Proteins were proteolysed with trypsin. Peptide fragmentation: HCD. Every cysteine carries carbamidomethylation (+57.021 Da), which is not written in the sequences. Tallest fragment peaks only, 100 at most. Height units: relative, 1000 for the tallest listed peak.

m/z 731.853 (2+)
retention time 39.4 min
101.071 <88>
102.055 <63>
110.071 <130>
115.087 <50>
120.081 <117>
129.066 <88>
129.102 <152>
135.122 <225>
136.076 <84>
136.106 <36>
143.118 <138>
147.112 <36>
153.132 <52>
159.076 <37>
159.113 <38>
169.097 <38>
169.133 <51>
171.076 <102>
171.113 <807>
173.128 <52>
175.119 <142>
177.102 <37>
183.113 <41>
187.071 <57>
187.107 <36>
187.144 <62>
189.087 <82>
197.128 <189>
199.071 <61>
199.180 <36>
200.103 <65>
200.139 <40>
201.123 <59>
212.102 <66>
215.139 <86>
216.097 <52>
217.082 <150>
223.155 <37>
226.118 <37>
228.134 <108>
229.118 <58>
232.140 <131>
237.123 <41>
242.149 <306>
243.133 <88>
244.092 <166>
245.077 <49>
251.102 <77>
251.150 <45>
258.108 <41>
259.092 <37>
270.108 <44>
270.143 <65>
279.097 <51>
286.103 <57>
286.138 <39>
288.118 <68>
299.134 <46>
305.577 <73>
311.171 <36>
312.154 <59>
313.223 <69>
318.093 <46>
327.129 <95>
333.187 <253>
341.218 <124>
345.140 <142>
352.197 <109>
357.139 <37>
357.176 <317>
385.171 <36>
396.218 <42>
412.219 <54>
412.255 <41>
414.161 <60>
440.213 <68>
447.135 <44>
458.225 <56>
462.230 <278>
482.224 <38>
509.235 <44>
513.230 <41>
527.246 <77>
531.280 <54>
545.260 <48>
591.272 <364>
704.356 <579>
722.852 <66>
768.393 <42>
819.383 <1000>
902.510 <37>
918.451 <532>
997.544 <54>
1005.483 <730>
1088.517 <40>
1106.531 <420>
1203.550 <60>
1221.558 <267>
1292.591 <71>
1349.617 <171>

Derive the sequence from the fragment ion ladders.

From precursor m/z 731.853 and charge 2+, the neutral mass comes to 1461.691 Da.

y series, C-terminal residue first, counted from water plus a proton (19.018):
y1 175.119: +156.101 = R
y2 232.140: +57.021 = G
y3 333.187: +101.047 = T
y4 462.230: +129.043 = E
y5 591.272: +129.042 = E
y6 704.356: +113.084 = L/I
y7 819.383: +115.027 = D
y8 918.451: +99.068 = V
y9 1005.483: +87.032 = S
y10 1106.531: +101.048 = T
y11 1221.558: +115.027 = D
y12 1292.591: +71.033 = A
y13 1349.617: +57.026 = G
Spacing between the final y ion and MH+: 113.08 = L/I

b series, read from the N-terminus, beginning at a proton (1.007):
b2 171.113: +170.106 = a gap that may be A + V, or G + L/I (this step gives no order)
b3 242.149: +71.036 = A
b4 357.176: +115.027 = D
b5 458.225: +101.049 = T
b6 545.260: +87.035 = S

So the match is LGADTSVDLEETGR, and its mass works out to 1461.695 Da. The ladders do not distinguish L from I.

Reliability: 99%
Assigned peaks: int GA-CO (101.071), E immonium (102.055), int GA (129.066), a2 (143.118), int TG (159.076), int SV-CO (159.113), int SV-H2O (169.097), int TS-H2O (171.076), b2 (171.113), y1 (175.119), int AD (187.071), int SV (187.107), int TS (189.087), int DT-H2O (199.071), int DL-CO (201.123), int LE-CO (215.139), int DT (217.082), int DL (229.118), y2 (232.140), b3 (242.149), int LE (243.133), int GAD (244.092), int EE (259.092), int ADT-H2O (270.108), int ADT (288.118), y3 (333.187), int GADT (345.140), b4 (357.176), b5-H2O (440.213), b5 (458.225), y4 (462.230), b6-H2O (527.246), b6 (545.260), y5 (591.272), y6 (704.356), precursor-H2O^2 (722.852), y7 (819.383), y8 (918.451), y9 (1005.483), y10-H2O (1088.517), y10 (1106.531), y11-H2O (1203.550), y11 (1221.558), y12 (1292.591), y13 (1349.617)